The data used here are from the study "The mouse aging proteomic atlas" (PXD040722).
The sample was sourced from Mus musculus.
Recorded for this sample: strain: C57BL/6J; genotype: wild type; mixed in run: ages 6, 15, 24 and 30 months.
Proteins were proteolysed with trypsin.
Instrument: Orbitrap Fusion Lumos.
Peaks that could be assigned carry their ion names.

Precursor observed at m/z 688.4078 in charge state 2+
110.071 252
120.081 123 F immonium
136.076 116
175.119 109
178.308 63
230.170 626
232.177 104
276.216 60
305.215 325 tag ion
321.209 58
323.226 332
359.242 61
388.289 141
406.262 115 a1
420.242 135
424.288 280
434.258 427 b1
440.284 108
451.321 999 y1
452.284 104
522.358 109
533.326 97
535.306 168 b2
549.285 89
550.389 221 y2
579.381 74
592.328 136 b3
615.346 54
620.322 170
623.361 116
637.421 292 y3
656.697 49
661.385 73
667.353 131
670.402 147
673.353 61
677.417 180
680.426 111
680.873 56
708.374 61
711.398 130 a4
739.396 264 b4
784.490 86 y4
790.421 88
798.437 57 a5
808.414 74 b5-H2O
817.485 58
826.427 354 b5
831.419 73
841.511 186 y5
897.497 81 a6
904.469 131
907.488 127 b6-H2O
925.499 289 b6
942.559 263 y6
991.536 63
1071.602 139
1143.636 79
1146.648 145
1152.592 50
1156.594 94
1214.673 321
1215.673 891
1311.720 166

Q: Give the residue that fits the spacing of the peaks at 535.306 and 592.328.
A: The spacing of 57.022 matches glycine (G), whose residue mass is 57.021.

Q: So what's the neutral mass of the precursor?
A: 1374.801 Da, the result of (m/z minus 1.00728) times 2.

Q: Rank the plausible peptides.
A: [TMTpro]-ETGFSVK[TMTpro], probability 99%